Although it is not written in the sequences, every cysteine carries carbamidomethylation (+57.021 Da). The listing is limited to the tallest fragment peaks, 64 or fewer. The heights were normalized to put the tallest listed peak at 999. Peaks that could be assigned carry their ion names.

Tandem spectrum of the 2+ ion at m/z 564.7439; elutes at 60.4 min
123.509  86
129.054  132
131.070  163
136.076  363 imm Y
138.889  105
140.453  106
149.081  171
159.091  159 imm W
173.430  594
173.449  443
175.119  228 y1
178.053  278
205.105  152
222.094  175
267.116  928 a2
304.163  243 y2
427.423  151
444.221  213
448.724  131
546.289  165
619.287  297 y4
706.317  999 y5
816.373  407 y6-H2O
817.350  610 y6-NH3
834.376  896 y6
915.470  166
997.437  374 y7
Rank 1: MYQSWEER
Confidence: secure
Other contenders: none
Modifications: none
Monoisotopic mass: 1127.4706 Da
Explained intensity: 63%
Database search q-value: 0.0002
Species: Mus musculus
Residues the ladder does not order: W5-E6

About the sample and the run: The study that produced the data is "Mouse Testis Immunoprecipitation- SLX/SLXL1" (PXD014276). Organism: Mus musculus. Conditions of this sample: material: testis lysate; treatment: SLX/SLXL1 antibody immunoprecipitation. Cleavage enzyme: trypsin. The fragmentation method was HCD.